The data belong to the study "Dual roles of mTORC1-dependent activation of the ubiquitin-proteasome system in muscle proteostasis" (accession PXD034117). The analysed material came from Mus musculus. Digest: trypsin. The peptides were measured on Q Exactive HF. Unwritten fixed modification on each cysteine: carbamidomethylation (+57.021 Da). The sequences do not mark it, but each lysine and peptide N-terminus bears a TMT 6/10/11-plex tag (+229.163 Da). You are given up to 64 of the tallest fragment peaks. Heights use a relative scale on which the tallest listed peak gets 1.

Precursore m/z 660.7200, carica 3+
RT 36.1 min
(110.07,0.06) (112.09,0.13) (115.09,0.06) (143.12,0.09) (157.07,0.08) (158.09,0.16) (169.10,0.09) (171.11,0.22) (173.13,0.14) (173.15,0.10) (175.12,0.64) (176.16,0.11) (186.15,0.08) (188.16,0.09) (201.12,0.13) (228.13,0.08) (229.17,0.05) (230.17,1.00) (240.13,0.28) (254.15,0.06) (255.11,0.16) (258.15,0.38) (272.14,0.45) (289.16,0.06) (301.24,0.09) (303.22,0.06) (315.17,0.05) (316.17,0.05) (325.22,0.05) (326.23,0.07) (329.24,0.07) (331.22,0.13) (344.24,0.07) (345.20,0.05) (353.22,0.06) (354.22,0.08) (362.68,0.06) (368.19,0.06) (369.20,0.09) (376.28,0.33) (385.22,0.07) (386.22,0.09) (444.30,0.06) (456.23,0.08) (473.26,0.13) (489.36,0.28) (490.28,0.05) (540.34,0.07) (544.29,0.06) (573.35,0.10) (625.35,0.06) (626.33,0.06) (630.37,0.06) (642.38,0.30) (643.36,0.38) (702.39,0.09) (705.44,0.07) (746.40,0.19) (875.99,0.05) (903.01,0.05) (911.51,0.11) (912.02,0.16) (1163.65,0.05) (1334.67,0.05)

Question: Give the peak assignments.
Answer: {"y1": 376.28, "y2": 489.36, "y4": 705.44, "y4++": 353.22, "b1": 331.22, "b2": 444.30, "b3": 573.35, "b4": 702.39, "b9++": 746.40, "a1": 303.22, "whole tag": 230.17}

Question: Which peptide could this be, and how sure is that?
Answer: {"TLEESKETDIK": "90%"}

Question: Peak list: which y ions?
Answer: y1, y2 and y4.

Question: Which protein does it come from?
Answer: E3 ubiquitin-protein ligase HUWE1 (Huwe1, Q7TMY8), residues 1703 to 1713.

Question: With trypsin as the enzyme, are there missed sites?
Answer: Uncut after K6; total 1.

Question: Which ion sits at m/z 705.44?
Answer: m/z 705.44 is due to y4, that is, the last 4 residues (TDIK), charge 1+.